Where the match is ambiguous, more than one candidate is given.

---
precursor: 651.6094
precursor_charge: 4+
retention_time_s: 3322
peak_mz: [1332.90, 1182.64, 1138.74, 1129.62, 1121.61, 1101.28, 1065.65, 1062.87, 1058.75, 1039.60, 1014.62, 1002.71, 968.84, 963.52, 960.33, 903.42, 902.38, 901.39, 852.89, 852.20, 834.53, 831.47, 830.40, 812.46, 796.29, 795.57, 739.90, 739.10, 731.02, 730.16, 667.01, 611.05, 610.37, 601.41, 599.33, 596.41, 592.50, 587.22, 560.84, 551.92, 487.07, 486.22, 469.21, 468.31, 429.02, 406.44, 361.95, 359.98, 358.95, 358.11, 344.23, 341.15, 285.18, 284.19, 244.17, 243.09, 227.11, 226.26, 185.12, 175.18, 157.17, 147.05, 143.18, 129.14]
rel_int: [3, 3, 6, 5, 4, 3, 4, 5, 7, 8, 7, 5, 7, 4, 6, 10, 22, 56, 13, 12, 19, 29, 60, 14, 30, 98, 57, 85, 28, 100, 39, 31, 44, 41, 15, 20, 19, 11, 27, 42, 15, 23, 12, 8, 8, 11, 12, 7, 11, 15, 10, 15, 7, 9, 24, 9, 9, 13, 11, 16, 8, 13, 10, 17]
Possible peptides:
1. KPQDLAAAHSTVISGLIAGSSIQNPK (0.99)
Modifications: none
Theoretical neutral mass: 2602.4079 Da
Intensity explained: 52%
Backbone bonds with an ion: 14 of 25
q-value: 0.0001
Protein: Ubinuclein-2 (ubn2.L, A0A974D4G4)
Position in protein: 810-835
Neutral mass: 2602.408 Da
Marked peaks: 129.14 = y1-H2O; 147.05 = y1; 244.17 = y2; 341.15 = y3-NH3; 358.11 = y3; 468.31 = y4-H2O; 469.21 = b4; 486.22 = y4; 560.84 = b11^2+; 599.33 = y5; 610.37 = b12^2+; 611.05 = b19^3+; 667.01 = b13^2+; 739.10 = b15^2+; 795.57 = b16^2+; 812.46 = y8-H2O; 830.40 = y8; 831.47 = y8 isotope; 852.20 = b17^2+; 901.39 = y9; 902.38 = y9 isotope; 1014.62 = y10

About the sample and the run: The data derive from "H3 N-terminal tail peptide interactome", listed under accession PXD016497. Species sampled: Xenopus laevis. The sample: material: egg extract; extract: biotinylated H3.3 N-terminal tail peptide pull-down, streptavidin beads. enzyme=trypsin. The spectra come from Orbitrap Fusion, and fragmentation was by HCD. The fragment scans are low resolution (about ±0.5 m/z).